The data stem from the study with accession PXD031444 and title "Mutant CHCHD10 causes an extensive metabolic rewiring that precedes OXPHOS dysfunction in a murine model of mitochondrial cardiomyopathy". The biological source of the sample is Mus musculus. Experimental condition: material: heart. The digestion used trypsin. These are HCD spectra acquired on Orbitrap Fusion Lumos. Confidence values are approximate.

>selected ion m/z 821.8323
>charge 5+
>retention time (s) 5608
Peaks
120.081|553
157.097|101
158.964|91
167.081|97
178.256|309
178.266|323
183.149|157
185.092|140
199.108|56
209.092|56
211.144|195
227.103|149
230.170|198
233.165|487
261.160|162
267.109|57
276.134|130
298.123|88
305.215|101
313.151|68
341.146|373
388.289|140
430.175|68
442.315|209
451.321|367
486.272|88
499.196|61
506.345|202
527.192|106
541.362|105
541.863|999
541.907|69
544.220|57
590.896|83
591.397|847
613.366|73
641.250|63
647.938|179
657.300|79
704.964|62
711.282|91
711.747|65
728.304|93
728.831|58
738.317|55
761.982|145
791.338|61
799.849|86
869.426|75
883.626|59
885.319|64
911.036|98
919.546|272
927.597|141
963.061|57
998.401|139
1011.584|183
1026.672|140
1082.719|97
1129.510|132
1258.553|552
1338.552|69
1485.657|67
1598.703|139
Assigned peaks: 120.08 -> Imm-F, 157.10 -> internal PS-CO, 167.08 -> internal PS-H2O, 183.15 -> internal PL-CO, 185.09 -> internal PS, 199.11 -> internal EP-CO, 209.09 -> internal EP-H2O, 211.14 -> internal PL, 227.10 -> internal EP, 233.17 -> a2, 261.16 -> b2, 267.11 -> internal HE, 276.13 -> internal FQ, 305.22 -> whole tag, 313.15 -> internal QPS, 341.15 -> internal PEN, 430.18 -> internal PSMN, 442.32 -> y2(2+), 451.32 -> y1, 486.27 -> internal PLFQ, 506.35 -> y3(2+), 527.19 -> internal HEME, 541.86 -> y4(2+), 544.22 -> internal PSMNN, 591.40 -> y5(2+), 613.37 -> y11(3+), 647.94 -> y6(2+), 657.30 -> internal PSMNNL, 704.96 -> y7(2+), 761.98 -> y8(2+), 791.34 -> b13-NH3(2+), 799.85 -> b13(2+), 869.43 -> b7, 883.63 -> y2, 911.04 -> y11-NH3(2+), 919.55 -> y11(2+), 963.06 -> y12(2+), 1011.58 -> y13(2+), 1082.72 -> y4, 1129.51 -> b9, 1258.55 -> b10, 1598.70 -> b13
Possible sequences:
  FILDGWHEMEPENPLFQPSPSMNNLVAQK[TMTpro]K[TMTpro]	0.99
Molecular formula: C174[13C]14H288N42[15N]4O52S2
Monoisotopic mass: 4104.1098 Da
Intensity explained: 76%
Bond coverage: 16 of 29
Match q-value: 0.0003
Order not fixed by the main ion series: F1-I2, L3-H7, E8-M9, P11-N13, P14-Q17, P20-M22